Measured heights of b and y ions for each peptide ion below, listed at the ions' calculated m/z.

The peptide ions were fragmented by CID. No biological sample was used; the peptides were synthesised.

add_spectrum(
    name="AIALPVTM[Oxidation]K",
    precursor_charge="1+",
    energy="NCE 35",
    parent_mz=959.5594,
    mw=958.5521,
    peak_list={888.5223: (1, "y8+"), 813.4539: (10, "b8+"), 775.4382: (18, "y7+"), 704.4011: (20, "y6+"), 666.4185: (8, "b7+"), 591.3171: (100, "y5+"), 565.3708: (7, "b6+"), 494.2643: (2, "y4+"), 466.3024: (1, "b5+"), 395.1959: (12, "y3+"), 369.2496: (3, "b4+"), 294.1482: (1, "y2+")}
)

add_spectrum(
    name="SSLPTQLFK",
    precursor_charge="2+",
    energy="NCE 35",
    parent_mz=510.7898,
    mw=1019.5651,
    peak_list={874.4669: (4, "b8+"), 846.5084: (12, "y7+"), 733.4243: (100, "y6+"), 727.3985: (2, "b7+"), 636.3715: (2, "y5+"), 614.3144: (1, "b6+"), 535.3239: (1, "y4+"), 486.2558: (1, "b5+"), 467.2738: (1, "y8++"), 423.7578: (49, "y7++"), 407.2653: (1, "y3+"), 385.2082: (1, "b4+"), 367.2158: (15, "y6++"), 294.1812: (4, "y2+"), 288.1554: (8, "b3+"), 268.1656: (1, "y4++"), 175.0713: (3, "b2+"), 147.1128: (1, "y1+")}
)

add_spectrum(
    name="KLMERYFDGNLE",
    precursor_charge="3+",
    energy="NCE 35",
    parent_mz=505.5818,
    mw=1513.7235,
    peak_list={1254.5936: (1, "b10+"), 1140.5507: (1, "b9+"), 1083.5292: (1, "b8+"), 1013.4687: (1, "y8+"), 968.5023: (1, "b7+"), 857.3676: (1, "y7+"), 821.4338: (1, "b6+"), 694.3043: (2, "y6+"), 693.8215: (2, "y11++"), 684.3425: (100, "b11++"), 658.3705: (1, "b5+"), 637.2795: (1, "y10++"), 627.8004: (59, "b10++"), 571.7593: (1, "y9++"), 570.7789: (2, "b9++"), 547.2358: (1, "y5+"), 542.2682: (5, "b8++"), 507.2380: (1, "y8++"), 502.2694: (1, "b4+"), 484.7548: (27, "b7++"), 432.2089: (1, "y4+"), 411.2206: (1, "b6++"), 375.1874: (1, "y3+"), 373.2268: (1, "b3+"), 329.6889: (1, "b5++"), 261.1445: (5, "y2+"), 242.1863: (1, "b2+"), 187.1170: (1, "b3++"), 148.0604: (7, "y1+")}
)

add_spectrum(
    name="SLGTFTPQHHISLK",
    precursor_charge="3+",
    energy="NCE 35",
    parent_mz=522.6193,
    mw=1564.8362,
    peak_list={959.5421: (1, "y8+"), 832.4199: (1, "b8+"), 739.9094: (1, "y13++"), 734.4308: (1, "y6+"), 710.3726: (1, "b13++"), 704.3614: (1, "b7+"), 683.3673: (100, "y12++"), 654.8566: (4, "y11++"), 653.8306: (1, "b12++"), 610.3146: (1, "b11++"), 607.3086: (1, "b6+"), 604.3328: (9, "y10++"), 597.3719: (1, "y5+"), 553.7725: (1, "b10++"), 530.7985: (1, "y9++"), 506.2609: (1, "b5+"), 485.2431: (1, "b9++"), 480.2747: (2, "y8++"), 460.3130: (1, "y4+"), 431.7483: (1, "y7++"), 367.7190: (1, "y6++"), 359.1925: (2, "b4+"), 347.2289: (1, "y3+"), 299.1896: (1, "y5++"), 260.1969: (1, "y2+"), 258.1448: (1, "b3+"), 201.1234: (8, "b2+"), 174.1181: (1, "y3++")}
)

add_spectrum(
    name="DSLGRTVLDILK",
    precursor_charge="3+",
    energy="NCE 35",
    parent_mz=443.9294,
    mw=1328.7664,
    peak_list={1127.7147: (1, "y10+"), 1070.5841: (1, "b10+"), 1014.6306: (1, "y9+"), 957.6091: (1, "y8+"), 957.5000: (1, "b9+"), 842.4730: (1, "b8+"), 801.5081: (1, "y7+"), 729.3890: (1, "b7+"), 700.4603: (1, "y6+"), 630.3206: (1, "b6+"), 607.8770: (5, "y11++"), 601.3920: (40, "y5+"), 592.3377: (1, "b11++"), 564.3610: (61, "y10++"), 535.7957: (1, "b10++"), 529.2729: (2, "b5+"), 507.8189: (100, "y9++"), 488.3079: (6, "y4+"), 479.3082: (1, "y8++"), 479.2536: (1, "b9++"), 421.7402: (3, "b8++"), 401.2577: (1, "y7++"), 373.2809: (3, "y3+"), 373.1718: (3, "b4+"), 365.1981: (18, "b7++"), 350.7338: (1, "y6++"), 316.1503: (3, "b3+"), 315.6639: (1, "b6++"), 301.1996: (4, "y5++"), 265.1401: (1, "b5++"), 260.1969: (1, "y2+"), 244.6576: (1, "y4++"), 203.0663: (13, "b2+"), 187.1441: (1, "y3++"), 147.1128: (1, "y1+")}
)

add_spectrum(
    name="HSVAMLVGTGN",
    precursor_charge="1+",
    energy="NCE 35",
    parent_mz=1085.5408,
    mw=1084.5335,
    peak_list={953.4873: (50, "b10+"), 948.4819: (2, "y10+"), 896.4658: (54, "b9+"), 861.4499: (4, "y9+"), 795.4182: (29, "b8+"), 762.3815: (4, "y8+"), 738.3967: (100, "b7+"), 691.3444: (4, "y7+"), 639.3283: (39, "b6+"), 560.3038: (3, "y6+"), 526.2442: (10, "b5+"), 447.2198: (1, "y5+"), 395.2037: (2, "b4+"), 348.1514: (1, "y4+"), 324.1666: (1, "b3+")}
)